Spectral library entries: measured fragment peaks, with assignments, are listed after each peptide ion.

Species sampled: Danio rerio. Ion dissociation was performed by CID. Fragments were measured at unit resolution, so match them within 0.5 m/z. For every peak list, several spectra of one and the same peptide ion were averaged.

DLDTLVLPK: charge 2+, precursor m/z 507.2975
m/z=201.0 | h=34 | ion=a2
m/z=202.0 | h=11
m/z=226.2 | h=7 | ion=y2-H2O
m/z=228.6 | h=21
m/z=229.0 | h=26 | ion=b2
m/z=243.2 | h=14
m/z=244.0 | h=25 | ion=y2
m/z=245.0 | h=11
m/z=344.0 | h=15 | ion=b3
m/z=344.4 | h=13
m/z=345.0 | h=9
m/z=357.2 | h=49 | ion=y3
m/z=358.4 | h=13 | ion=y3 iso1
m/z=392.0 | h=7
m/z=412.0 | h=15
m/z=424.6 | h=12
m/z=426.2 | h=7
m/z=427.2 | h=7 | ion=b4-H2O
m/z=440.4 | h=11
m/z=445.2 | h=16 | ion=b4
m/z=446.2 | h=8
m/z=456.4 | h=21 | ion=y4
m/z=457.2 | h=14
m/z=460.6 | h=7
m/z=462.2 | h=8
m/z=471.4 | h=12
m/z=473.6 | h=14
m/z=477.6 | h=7
m/z=479.6 | h=12
m/z=480.6 | h=11
m/z=483.4 | h=8
m/z=484.8 | h=13
m/z=485.2 | h=15
m/z=485.6 | h=13
m/z=486.6 | h=10
m/z=487.2 | h=8
m/z=488.0 | h=15
m/z=488.6 | h=11
m/z=489.0 | h=21
m/z=489.4 | h=15
m/z=489.8 | h=11
m/z=490.2 | h=16
m/z=490.8 | h=19
m/z=491.6 | h=11
m/z=492.2 | h=11
m/z=493.2 | h=14
m/z=494.6 | h=10
m/z=496.0 | h=12
m/z=496.6 | h=10
m/z=497.0 | h=10
m/z=497.6 | h=17
m/z=498.2 | h=82 | ion=p-H2O^2+
m/z=499.6 | h=21
m/z=500.0 | h=37
m/z=500.6 | h=25
m/z=501.4 | h=19
m/z=502.2 | h=24
m/z=510.2 | h=13
m/z=523.0 | h=20
m/z=523.8 | h=15
m/z=526.0 | h=12
m/z=528.8 | h=13
m/z=540.4 | h=9
m/z=541.0 | h=7
m/z=541.4 | h=8
m/z=543.0 | h=10
m/z=546.0 | h=14
m/z=549.6 | h=17
m/z=557.6 | h=22
m/z=558.2 | h=15 | ion=b5
m/z=559.0 | h=12
m/z=569.4 | h=25 | ion=y5
m/z=570.2 | h=16
m/z=570.6 | h=9
m/z=596.6 | h=9
m/z=621.8 | h=10
m/z=632.6 | h=8
m/z=639.4 | h=15
m/z=640.4 | h=7
m/z=644.6 | h=11
m/z=657.4 | h=57 | ion=b6
m/z=658.4 | h=22 | ion=b6 iso1
m/z=659.6 | h=8
m/z=660.4 | h=8
m/z=670.2 | h=22
m/z=671.4 | h=10
m/z=672.4 | h=9
m/z=702.4 | h=7
m/z=742.4 | h=7 | ion=a7
m/z=752.4 | h=11 | ion=b7-H2O
m/z=753.4 | h=8
m/z=767.6 | h=17
m/z=769.4 | h=13
m/z=770.4 | h=32 | ion=b7
m/z=771.4 | h=18 | ion=b7 iso1
m/z=772.2 | h=12
m/z=784.4 | h=69
m/z=785.4 | h=100 | ion=y7
m/z=786.6 | h=42 | ion=y7 iso1
m/z=787.4 | h=13
Match confidence: 99%

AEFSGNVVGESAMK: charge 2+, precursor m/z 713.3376
m/z=292.6 | h=9
m/z=436.2 | h=36 | ion=y4
m/z=487.2 | h=13 | ion=y10-H2O^2+
m/z=565.2 | h=49 | ion=y5
m/z=595.8 | h=13
m/z=604.2 | h=15 | ion=y6-H2O or y12-H2O^2+
m/z=606.0 | h=25 | ion=b6
m/z=613.4 | h=76 | ion=y12^2+
m/z=622.2 | h=100 | ion=y6
m/z=644.0 | h=21
m/z=657.0 | h=14
m/z=688.2 | h=23 | ion=b7-NH3
m/z=689.2 | h=44
m/z=694.4 | h=50
m/z=695.6 | h=14
m/z=697.2 | h=9
m/z=704.8 | h=62 | ion=p-H2O^2+
m/z=705.4 | h=42 | ion=b7
m/z=721.4 | h=29 | ion=y7
m/z=787.2 | h=30
m/z=804.4 | h=23 | ion=b8
m/z=820.6 | h=17 | ion=y8
m/z=822.4 | h=31
m/z=935.4 | h=16
m/z=974.2 | h=9
m/z=991.4 | h=46 | ion=y10
m/z=992.6 | h=11 | ion=y10 iso1
m/z=1078.6 | h=48 | ion=y11
m/z=1079.4 | h=16 | ion=y11 iso1
Match confidence: 99%

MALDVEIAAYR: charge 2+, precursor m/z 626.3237
m/z=316.2 | h=26 | ion=b3
m/z=338.2 | h=57 | ion=y2
m/z=409.2 | h=100 | ion=y3
m/z=410.2 | h=39 | ion=y3 iso1
m/z=480.4 | h=96 | ion=y4
m/z=525.2 | h=37 | ion=y9^2+
m/z=530.4 | h=30 | ion=b5
m/z=539.2 | h=17
m/z=567.0 | h=20
m/z=574.2 | h=23
m/z=580.0 | h=28
m/z=593.4 | h=56 | ion=y5
m/z=594.4 | h=29
m/z=598.2 | h=28
m/z=607.6 | h=21
m/z=609.6 | h=25
m/z=611.4 | h=36
m/z=616.0 | h=20
m/z=617.2 | h=31 | ion=p-H2O^2+
m/z=619.2 | h=26
m/z=621.4 | h=32
m/z=629.4 | h=18
m/z=659.4 | h=32 | ion=b6
m/z=661.2 | h=47
m/z=722.4 | h=85 | ion=y6
m/z=724.4 | h=18
m/z=730.4 | h=16
m/z=731.8 | h=30
m/z=773.4 | h=24
m/z=821.6 | h=42 | ion=y7
m/z=825.4 | h=20 | ion=b8-H2O
m/z=828.4 | h=21
m/z=843.6 | h=61 | ion=b8
m/z=845.4 | h=22
m/z=914.4 | h=28 | ion=b9
m/z=1049.6 | h=58 | ion=y9
Match confidence: 99%

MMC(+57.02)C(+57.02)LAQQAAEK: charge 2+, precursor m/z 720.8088
m/z=276.2 | h=10 | ion=y2
m/z=347.2 | h=11 | ion=y3
m/z=418.4 | h=18 | ion=y4
m/z=529.4 | h=16 | ion=y5-NH3
m/z=546.4 | h=39 | ion=y5
m/z=582.4 | h=20
m/z=589.8 | h=48 | ion=y10^2+
m/z=610.4 | h=10
m/z=620.4 | h=10
m/z=656.4 | h=14 | ion=y6-H2O
m/z=666.4 | h=18
m/z=671.0 | h=12
m/z=674.4 | h=24 | ion=y6
m/z=675.4 | h=20
m/z=690.8 | h=29
m/z=696.4 | h=17 | ion=b5
m/z=697.6 | h=7 | ion=b5 iso1
m/z=702.4 | h=13
m/z=710.0 | h=16
m/z=712.4 | h=16
m/z=715.0 | h=100
m/z=745.6 | h=39 | ion=y7
m/z=767.4 | h=20 | ion=b6
m/z=858.6 | h=16 | ion=y8
m/z=895.4 | h=11 | ion=b7
m/z=1018.6 | h=15 | ion=y9
m/z=1094.6 | h=18 | ion=b9
m/z=1165.6 | h=14 | ion=b10
m/z=1167.6 | h=11
m/z=1178.6 | h=14 | ion=y10
m/z=1294.8 | h=25
Match confidence: 99%